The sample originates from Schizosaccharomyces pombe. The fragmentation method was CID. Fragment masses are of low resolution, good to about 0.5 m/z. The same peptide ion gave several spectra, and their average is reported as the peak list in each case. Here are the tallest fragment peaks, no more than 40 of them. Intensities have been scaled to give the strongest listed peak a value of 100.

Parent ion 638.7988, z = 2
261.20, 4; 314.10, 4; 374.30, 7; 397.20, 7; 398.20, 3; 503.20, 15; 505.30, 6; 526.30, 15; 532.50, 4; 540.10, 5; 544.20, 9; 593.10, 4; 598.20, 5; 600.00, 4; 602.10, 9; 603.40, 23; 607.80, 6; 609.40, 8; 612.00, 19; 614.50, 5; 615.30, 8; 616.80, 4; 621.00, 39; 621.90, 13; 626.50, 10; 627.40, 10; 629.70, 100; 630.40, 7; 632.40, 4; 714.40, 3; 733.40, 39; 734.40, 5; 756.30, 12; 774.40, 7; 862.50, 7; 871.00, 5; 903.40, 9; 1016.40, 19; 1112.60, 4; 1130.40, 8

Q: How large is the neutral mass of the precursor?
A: Neutral mass: 1275.583 Da; formula: (m/z − 1.00728) × 2.

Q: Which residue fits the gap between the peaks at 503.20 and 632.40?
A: A gap of 129.20 fits glutamate (E), residue mass 129.04.

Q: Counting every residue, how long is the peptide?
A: Peptide length = 11 residues.

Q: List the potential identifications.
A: E[Glu->pyro-Glu]TTTETEELNK (prob. 0.99)

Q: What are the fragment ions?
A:
261.20  y2
314.10  b3
374.30  y3
397.20  b4-H2O
503.20  y4
526.30  b5-H2O
544.20  b5
614.50  y5-H2O
615.30  y5-NH3
627.40  b6-H2O
629.70  precursor-H2O++
632.40  y5
733.40  y6
734.40  y6 13C
756.30  b7-H2O
774.40  b7
862.50  y7
903.40  b8
1016.40  b9
1112.60  b10-H2O
1130.40  b10